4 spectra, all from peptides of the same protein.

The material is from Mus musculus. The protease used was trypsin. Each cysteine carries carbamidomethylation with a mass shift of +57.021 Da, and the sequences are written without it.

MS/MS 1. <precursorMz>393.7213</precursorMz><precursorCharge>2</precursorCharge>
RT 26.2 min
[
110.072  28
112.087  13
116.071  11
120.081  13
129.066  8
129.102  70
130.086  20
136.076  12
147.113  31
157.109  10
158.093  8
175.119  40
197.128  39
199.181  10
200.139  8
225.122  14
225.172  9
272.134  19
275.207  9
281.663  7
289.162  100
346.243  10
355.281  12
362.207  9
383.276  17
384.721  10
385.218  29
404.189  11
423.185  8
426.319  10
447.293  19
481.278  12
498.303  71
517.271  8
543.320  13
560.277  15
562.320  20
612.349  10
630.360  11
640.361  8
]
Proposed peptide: [Gln->pyro-Glu]-QLDTAKK
Probability: 99%
Other candidates: none in contention
Assignments: {"y1": 147.113, "y2": 275.207, "y3": 346.243, "y4": 447.293, "y5": 562.320, "y5(2+)": 281.663, "b2": 225.122, "y1-18": 129.102, "y1-17": 130.086, "b4-18": 423.185, "a2": 197.128}

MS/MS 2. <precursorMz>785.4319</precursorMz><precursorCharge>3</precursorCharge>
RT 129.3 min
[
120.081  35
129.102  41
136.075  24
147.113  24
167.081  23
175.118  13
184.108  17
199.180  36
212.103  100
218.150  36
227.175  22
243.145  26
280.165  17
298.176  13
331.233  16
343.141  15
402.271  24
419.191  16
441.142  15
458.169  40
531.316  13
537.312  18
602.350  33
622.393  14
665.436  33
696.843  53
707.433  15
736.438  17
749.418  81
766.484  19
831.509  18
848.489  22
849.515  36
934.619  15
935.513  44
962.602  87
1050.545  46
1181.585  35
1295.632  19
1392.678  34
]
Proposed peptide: ILNKPVPSLPNMDSVFAEAIAK
Probability: 99%
Other candidates: none in contention
Assignments: {"y1": 147.113, "y2": 218.150, "y3": 331.233, "y4": 402.271, "y5": 531.316, "y6": 602.350, "y7": 749.418, "y8": 848.489, "y9": 935.513, "y10": 1050.545, "y11": 1181.585, "y12": 1295.632, "y13": 1392.678, "y13(2+)": 696.843, "b2": 227.175, "b6": 665.436, "b8": 849.515, "b9": 962.602, "y1-18": 129.102, "b8-18": 831.509, "a2": 199.180, "int. PN-28": 184.108, "int. PN": 212.103, "int. NK": 243.145, "int. PSL-18": 280.165, "int. PSL": 298.176, "int. PNM": 343.141, "int. FAEA": 419.191, "int. PNMD": 458.169, "Imm-F": 120.081}

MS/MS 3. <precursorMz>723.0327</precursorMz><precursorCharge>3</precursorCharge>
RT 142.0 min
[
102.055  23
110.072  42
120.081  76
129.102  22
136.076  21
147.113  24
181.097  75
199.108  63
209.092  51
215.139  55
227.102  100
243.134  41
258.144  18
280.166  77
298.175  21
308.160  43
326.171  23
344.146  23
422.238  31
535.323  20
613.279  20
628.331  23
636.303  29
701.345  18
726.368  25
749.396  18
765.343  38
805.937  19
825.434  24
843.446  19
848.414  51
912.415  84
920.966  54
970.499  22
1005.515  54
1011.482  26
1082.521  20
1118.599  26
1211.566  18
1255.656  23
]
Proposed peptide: ELSSVDLVIEAVFEDM[Oxidation]NLK
Probability: 99%
Other candidates: none in contention
Assignments: {"y1": 147.113, "y5": 636.303, "y6": 765.343, "y7": 912.415, "y8": 1011.482, "y9": 1082.521, "y10": 1211.566, "b2": 243.134, "b8": 843.446, "y1-18": 129.102, "y6-64": 701.345, "y7-64": 848.414, "b6-18": 613.279, "b7-18": 726.368, "b8-18": 825.434, "a1": 102.055, "a2": 215.139, "Imm-F": 120.081}

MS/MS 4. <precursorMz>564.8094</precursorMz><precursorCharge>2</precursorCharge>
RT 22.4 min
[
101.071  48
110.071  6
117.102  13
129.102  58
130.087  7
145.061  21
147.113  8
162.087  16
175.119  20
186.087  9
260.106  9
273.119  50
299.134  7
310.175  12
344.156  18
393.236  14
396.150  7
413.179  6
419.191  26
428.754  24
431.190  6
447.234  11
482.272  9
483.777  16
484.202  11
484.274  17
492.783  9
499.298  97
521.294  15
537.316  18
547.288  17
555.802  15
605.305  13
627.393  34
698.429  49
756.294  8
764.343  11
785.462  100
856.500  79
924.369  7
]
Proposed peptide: SGQASAKPNLR
Probability: 99%
Other candidates: none in contention
Assignments: {"y1": 175.119, "y4": 499.298, "y5": 627.393, "y6": 698.429, "y7": 785.462, "y7(2+)": 393.236, "y8": 856.500, "y8(2+)": 428.754, "y9(2+)": 492.783, "y10(2+)": 521.294, "b2": 145.061, "b3": 273.119, "b4": 344.156, "b5": 431.190, "y4-17": 482.272, "y9-18(2+)": 483.777, "y9-17(2+)": 484.274, "b5-18": 413.179, "precursor-18(2+)": 555.802, "int. GQ": 186.087, "Imm-Q": 101.071}

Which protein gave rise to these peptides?
Peroxisomal bifunctional enzyme (Ehhadh, Q9DBM2).

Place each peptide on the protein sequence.
ILNKPVPSLPNMDSVFAEAIAK (196-217), QLDTAKK (330-336), SGQASAKPNLR (349-359), ELSSVDLVIEAVFEDMNLK (366-384).

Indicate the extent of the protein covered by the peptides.
8% of the sequence (59 out of 718 residues).